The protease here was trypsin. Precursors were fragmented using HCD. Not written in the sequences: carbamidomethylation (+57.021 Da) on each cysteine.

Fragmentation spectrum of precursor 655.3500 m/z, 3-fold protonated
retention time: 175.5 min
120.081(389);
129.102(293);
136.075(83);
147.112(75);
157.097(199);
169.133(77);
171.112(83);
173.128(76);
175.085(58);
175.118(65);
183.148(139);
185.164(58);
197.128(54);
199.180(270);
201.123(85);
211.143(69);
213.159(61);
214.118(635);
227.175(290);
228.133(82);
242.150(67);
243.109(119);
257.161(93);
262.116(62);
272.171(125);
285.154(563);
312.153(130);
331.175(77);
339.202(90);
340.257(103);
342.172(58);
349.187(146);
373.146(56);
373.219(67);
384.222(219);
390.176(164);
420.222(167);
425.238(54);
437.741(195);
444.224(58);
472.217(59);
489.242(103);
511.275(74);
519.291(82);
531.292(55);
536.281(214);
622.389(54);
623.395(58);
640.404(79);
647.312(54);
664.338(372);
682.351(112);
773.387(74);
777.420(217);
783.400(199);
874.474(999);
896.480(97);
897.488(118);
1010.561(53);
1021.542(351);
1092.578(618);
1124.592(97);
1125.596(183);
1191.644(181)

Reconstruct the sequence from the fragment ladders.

The precursor m/z of 655.3500 at charge 3+ translates to a neutral mass of 1963.028 Da.

The y series is read from the C-terminus and starts from water plus a proton (19.018):
y1 175.118: +156.100 = R
y2 272.171: +97.053 = P
y3 373.219: +101.048 = T
y4 536.281: +163.062 = Y
y5 664.338: +128.057 = Q
y6 777.420: +113.082 = L/I
y7 874.474: +97.054 = P
y8 1021.542: +147.068 = F
y9 1092.578: +71.036 = A
y10 1191.644: +99.066 = V
Intact peptide (MH+) less the final y ion: 772.39 = an open gap

From a start of one proton (1.007), the b ions read from the N-terminal end:
b? 157.097: +156.090 = perhaps R, or G + V (order unknown)
b? 214.118: +57.021 = G
b? 285.154: +71.036 = A
b? 384.222: +99.068 = V
b? 531.292: +147.070 = F
b? 773.387: +242.095 = perhaps N + Q (order unknown)

These steps get as far as [156.090]GAVF[242.095]VAFPLQYTPR, leaving the gaps open. Each L may be isoleucine.

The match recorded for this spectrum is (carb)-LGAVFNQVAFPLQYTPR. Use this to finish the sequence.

156.090 Da is (carb)-L, whose residues add up to 156.090.
242.095 Da is NQ, whose residues add up to 242.102.
The peptide's calculated mass is 1963.032 Da.

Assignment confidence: 99%
Matched peaks:
immonium F 120.081
a1 129.102
immonium Y 136.075
b1 157.097
AV internal 171.112
y1 175.118
PL-CO internal 183.148
PL internal 211.143
b2 214.118
QV internal 228.133
LQ internal 242.150
NQ internal 243.109
a3 257.161
FN internal 262.116
y2 272.171
b3 285.154
PLQ internal 339.202
y3 373.219
b4 384.222
FNQ internal 390.176
y7^2 437.741
VFNQ internal 489.242
y8^2 511.275
b5 531.292
y4 536.281
y5-NH3 647.312
y5 664.338
b7 773.387
y6 777.420
y7 874.474
y8 1021.542
y9 1092.578
y10 1191.644